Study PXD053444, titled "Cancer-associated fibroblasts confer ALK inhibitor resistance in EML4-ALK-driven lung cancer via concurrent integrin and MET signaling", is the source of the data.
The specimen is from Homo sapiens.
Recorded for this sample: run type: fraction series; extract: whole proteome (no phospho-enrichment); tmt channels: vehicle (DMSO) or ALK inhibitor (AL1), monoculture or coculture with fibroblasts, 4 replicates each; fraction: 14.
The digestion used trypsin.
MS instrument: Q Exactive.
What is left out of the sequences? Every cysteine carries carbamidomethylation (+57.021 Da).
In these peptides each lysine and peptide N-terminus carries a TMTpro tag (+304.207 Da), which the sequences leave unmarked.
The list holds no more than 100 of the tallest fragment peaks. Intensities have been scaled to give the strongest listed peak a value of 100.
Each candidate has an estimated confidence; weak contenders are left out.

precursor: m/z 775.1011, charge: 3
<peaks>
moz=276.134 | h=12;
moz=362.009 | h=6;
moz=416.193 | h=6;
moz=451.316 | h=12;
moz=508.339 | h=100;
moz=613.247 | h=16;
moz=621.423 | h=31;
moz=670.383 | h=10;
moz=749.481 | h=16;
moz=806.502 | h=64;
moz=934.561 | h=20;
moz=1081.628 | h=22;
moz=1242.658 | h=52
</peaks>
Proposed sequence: HEVSGETVVFQGGALGK [secure]
Molecular formula: C91[13C]14H169N23[15N]4O31
Calculated mass: 2322.2829 Da
Precursor error: -0.6 ppm
Intensity explained: 92%
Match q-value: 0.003
Identified fragments: 276.134 (internal-FQ), 451.316 (y1), 508.339 (y2), 621.423 (y3), 670.383 (b3), 749.481 (y5), 806.502 (y6), 934.561 (y7), 1081.628 (y8), 1242.658 (b9)